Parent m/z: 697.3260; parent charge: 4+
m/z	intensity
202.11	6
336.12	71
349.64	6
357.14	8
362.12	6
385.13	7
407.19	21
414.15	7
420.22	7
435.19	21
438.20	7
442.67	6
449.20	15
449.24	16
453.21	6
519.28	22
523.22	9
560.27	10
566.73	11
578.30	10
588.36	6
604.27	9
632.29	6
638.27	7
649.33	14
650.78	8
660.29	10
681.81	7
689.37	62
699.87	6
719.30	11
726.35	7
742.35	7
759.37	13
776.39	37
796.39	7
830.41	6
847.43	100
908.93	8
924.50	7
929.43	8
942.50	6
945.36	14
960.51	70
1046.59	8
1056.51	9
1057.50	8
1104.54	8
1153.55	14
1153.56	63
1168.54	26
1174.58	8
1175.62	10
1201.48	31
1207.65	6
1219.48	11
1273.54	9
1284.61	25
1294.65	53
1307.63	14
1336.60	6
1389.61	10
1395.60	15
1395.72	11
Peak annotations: y4 = 420.22, y5 +V = 519.28, y10 = 1056.51, y11 +P = 1153.56, y12 +M = 1284.61, b9 2+ = 523.22, b10 2+ +S = 566.73, b11 +S = 1219.48, b13 +VA = 1389.61, y14-NH3 2+ = 726.35, b11-H2O = 1201.48, b12-H2O 2+ = 650.78, parent 3+ = 929.43, internal-PN(deam)GD = 385.13
Peptide: TM(ox)HGHDHNVSSVAIMPN(deam)GDHIVSASR (moderate)
Observed mass: 2785.275 Da

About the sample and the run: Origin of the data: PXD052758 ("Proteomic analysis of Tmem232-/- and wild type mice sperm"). The sample was sourced from Mus musculus. Experimental condition: material: sperm from caudal epididymis; time: 8 weeks old; multiplexed genotypes: Tmem232 knockout and wild type. Cleaved with trypsin. Instrument for these spectra: timsTOF Pro. The software merged each recognised isotope cluster into one peak at charge 1.